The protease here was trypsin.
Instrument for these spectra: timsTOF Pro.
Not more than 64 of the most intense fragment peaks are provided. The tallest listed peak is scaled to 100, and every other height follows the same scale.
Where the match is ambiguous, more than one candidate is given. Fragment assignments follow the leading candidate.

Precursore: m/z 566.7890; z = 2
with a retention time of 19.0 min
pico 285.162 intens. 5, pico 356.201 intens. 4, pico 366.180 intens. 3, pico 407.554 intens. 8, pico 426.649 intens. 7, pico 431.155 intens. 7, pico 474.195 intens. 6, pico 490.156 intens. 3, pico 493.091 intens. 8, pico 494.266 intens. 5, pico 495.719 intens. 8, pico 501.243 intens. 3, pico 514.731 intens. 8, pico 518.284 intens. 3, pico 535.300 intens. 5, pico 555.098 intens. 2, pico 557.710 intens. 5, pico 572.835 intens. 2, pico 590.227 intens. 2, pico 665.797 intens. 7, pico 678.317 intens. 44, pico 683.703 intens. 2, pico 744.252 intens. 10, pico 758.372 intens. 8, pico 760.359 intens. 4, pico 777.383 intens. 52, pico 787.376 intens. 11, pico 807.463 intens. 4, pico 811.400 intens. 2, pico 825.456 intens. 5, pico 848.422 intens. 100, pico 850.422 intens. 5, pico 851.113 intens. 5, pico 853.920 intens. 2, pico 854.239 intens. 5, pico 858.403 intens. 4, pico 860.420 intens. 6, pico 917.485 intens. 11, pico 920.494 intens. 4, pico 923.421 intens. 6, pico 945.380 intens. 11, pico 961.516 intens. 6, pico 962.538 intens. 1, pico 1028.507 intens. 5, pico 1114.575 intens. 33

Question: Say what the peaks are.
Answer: [(518.284, "y4"), (678.317, "y5"), (760.359, "y6-NH3"), (777.383, "y6"), (848.422, "y7"), (961.516, "y8")]

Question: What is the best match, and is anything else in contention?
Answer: NGLAVC[Carbamidomethyl]EEIK
Conf.: very high
Not ruled out: none in contention

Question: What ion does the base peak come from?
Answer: Assignment for m/z 848.422: y7, i.e. the last 7 residues (AVCEEIK), charge 1+.

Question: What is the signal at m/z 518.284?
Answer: mz=518.284; ion=y4; description=the last 4 residues (EEIK), charge 1+

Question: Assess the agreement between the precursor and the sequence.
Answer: The computed m/z is 566.7870; the error is therefore +3.6 ppm.

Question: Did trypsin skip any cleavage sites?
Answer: No.